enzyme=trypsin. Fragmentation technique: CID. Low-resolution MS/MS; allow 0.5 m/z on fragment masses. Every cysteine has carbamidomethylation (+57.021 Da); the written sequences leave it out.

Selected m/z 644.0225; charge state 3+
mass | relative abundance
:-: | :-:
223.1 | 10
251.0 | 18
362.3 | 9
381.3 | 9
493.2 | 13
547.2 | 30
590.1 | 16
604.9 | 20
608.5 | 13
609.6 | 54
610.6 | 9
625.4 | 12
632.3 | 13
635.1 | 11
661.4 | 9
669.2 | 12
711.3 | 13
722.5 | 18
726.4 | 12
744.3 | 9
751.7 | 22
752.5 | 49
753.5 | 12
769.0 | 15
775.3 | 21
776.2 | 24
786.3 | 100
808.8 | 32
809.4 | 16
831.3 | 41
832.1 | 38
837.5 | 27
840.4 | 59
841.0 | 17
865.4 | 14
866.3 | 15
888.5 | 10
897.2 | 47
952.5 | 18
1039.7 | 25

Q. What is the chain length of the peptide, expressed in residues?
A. Peptide length = 16 residues.

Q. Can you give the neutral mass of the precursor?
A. M = (m/z − 1.00728) × 3 = 1929.046 Da.

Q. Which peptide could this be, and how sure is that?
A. HIEIK(+8.01)DFSDDIVELLK(+8.01)
Confidence in the match: 99%

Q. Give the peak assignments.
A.
840.4 → y14(2+)
609.6 → y5
897.2 → y15(2+)
547.2 → b9(2+)
837.5 → y7
1039.7 → y9
776.2 → y13(2+)
775.3 → b13(2+)
604.9 → b10(2+)
722.5 → y6
251.0 → b2
952.5 → y8
493.2 → b4
726.4 → b6-H2O
223.1 → a2
661.4 → b11(2+)
610.6 → y5 M+1
744.3 → b6
381.3 → y3

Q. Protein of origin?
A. Hydrolase (NWMN_0584, A0A0H3K7C3), residues 65 to 80.

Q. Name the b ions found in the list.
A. b2, b4, b6, b9, b10, b11 and b13.

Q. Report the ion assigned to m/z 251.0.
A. For m/z 251.0, the assignment is b2: the first 2 residues (HI), charge 1+.